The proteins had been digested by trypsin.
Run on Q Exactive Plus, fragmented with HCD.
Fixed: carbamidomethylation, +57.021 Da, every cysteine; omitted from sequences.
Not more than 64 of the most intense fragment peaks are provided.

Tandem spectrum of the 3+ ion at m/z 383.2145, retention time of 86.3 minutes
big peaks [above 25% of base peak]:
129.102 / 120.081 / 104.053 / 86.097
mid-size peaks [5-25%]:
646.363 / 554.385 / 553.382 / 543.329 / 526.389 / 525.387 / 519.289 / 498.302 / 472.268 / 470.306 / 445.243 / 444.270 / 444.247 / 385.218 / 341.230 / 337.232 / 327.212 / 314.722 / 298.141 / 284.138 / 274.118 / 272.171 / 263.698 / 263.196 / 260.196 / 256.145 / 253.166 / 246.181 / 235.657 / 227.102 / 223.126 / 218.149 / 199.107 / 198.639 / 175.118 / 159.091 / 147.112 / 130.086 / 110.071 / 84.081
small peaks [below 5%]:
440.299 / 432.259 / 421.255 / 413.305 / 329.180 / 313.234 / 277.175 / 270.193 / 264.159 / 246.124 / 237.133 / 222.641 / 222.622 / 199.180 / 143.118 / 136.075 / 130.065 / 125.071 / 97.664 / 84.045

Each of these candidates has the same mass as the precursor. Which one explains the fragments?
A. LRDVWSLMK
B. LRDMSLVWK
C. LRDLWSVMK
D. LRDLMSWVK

The answer is D, LRDLMSWVK.

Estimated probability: 99%
Peak assignments: immonium K-NH3 at 84.081, immonium L/I at 86.097, immonium M at 104.053, y1-H2O+ at 129.102, y1-NH3+ at 130.086, y1+ at 147.112, immonium W at 159.091, y2+ at 246.181, b2-NH3+ at 253.166, b2+ at 270.193, b3+ at 385.218, y3+ at 432.259, a4+ at 470.306, b4+ at 498.302, y4+ at 519.289
Likely interfering peptide: GLRLLFPEAK (3+, m/z 381.90): y2+ at 218.149, b3+ at 327.212, b4+ at 440.299, y4+ at 444.247, b5+ at 553.382